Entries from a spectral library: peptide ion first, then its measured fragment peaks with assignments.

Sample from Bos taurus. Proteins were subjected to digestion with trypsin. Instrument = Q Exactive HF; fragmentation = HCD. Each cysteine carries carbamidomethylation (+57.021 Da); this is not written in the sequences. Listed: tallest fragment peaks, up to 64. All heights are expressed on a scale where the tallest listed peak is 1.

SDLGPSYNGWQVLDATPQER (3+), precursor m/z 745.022
• 110.071  0.050
• 130.065  0.075
• 136.076  0.044 = Imm-Y
• 159.092  0.249 = Imm-W
• 171.113  0.042 = internal-LG
• 175.071  0.037 = a2
• 175.119  0.144 = y1
• 185.165  0.062 = internal-VL-CO
• 197.129  0.037
• 200.140  0.042
• 201.123  0.058 = internal-DL-CO
• 203.065  0.092 = b2
• 203.087  0.055
• 213.161  0.035 = internal-VL
• 226.119  0.051 = internal-PQ
• 227.503  0.035
• 229.118  0.080 = internal-DL
• 265.141  0.113 = y4 2+
• 300.156  0.035 = internal-LDA
• 316.148  0.074 = b3
• 355.155  0.043
• 373.171  0.081 = b4
• 487.194  0.040
• 512.244  0.138 = y4-NH3
• 529.271  0.579 = y4
• 531.270  0.093
• 539.238  0.055
• 557.260  0.035 = b6
• 586.287  0.073
• 630.318  0.292 = y5
• 644.349  0.039
• 650.247  0.045
• 683.347  0.059 = y6-H2O
• 701.355  0.523 = y6
• 706.282  0.044
• 720.317  0.064 = b7
• 757.437  0.040
• 798.374  0.070 = y7-H2O
• 816.382  1.000 = y7
• 834.343  0.076
• 847.464  0.100
• 874.353  0.049 = b9-NH3
• 886.480  0.045
• 891.368  0.065
• 892.369  0.088
• 911.457  0.081 = y8-H2O
• 929.467  0.669 = y8
• 933.420  0.036
• 960.548  0.079
• 987.520  0.039
• 988.491  0.043
• 1004.453  0.038
• 1028.534  0.271 = y9
• 1031.588  0.078
• 1060.420  0.051
• 1078.433  0.083
• 1102.557  0.068
• 1156.591  0.051 = y10
• 1173.585  0.054
• 1174.612  0.041
• 1188.496  0.062 = b11-NH3
• 1206.508  0.108
• 1287.596  0.038
• 1305.580  0.049
How sure: very high

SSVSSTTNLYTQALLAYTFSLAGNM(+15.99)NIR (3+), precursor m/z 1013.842
• 120.081  0.139 = Imm-F
• 136.076  0.279 = Imm-Y
• 141.055  0.146
• 155.070  0.552
• 159.064  0.115
• 173.080  0.094
• 173.128  0.122 = internal-SL-CO
• 175.071  0.095 = b2
• 175.119  0.279 = y1
• 185.129  0.103 = internal-AL
• 201.124  0.163 = internal-SL
• 212.104  0.094
• 227.494  0.112
• 230.116  0.103
• 256.129  0.279 = b3-H2O
• 259.094  0.116
• 265.120  0.105 = internal-YT
• 274.142  0.139 = b3
• 310.213  0.105
• 318.145  0.189
• 330.165  0.123
• 341.144  0.130
• 361.172  0.136 = b4
• 372.178  0.127
• 431.228  0.099
• 441.196  0.136
• 459.207  0.402
• 544.299  0.110
• 554.279  0.133
• 572.289  0.228
• 622.285  0.094
• 656.347  0.462 = y6-CH4SO
• 663.318  0.194 = y5
• 670.818  0.248
• 717.336  0.130
• 720.343  1.000 = y6
• 727.377  0.596
• 735.354  0.172
• 761.414  0.091
• 786.413  0.092
• 791.380  0.898 = y7
• 840.466  0.165 = y8-CH4SO
• 841.456  0.093 = y15-H2O 2+
• 850.416  0.218
• 877.422  0.224 = b9
• 878.446  0.094
• 904.468  0.295 = y8
• 918.526  0.132
• 927.503  0.341 = y9-CH4SO
• 991.494  0.555 = y9
• 1040.500  0.099 = b10
• 1067.502  0.120
• 1074.564  0.269 = y10-CH4SO
• 1138.567  0.427 = y10
• 1175.603  0.316
• 1239.613  0.332 = y11
• 1323.640  0.109
• 1338.677  0.238 = y12-CH4SO
• 1340.640  0.295 = b13
• 1402.670  0.309 = y12
• 1409.724  0.160 = y13-CH4SO
• 1453.726  0.112 = b14
• 1473.720  0.343 = y13
• 1588.797  0.105
How sure: very high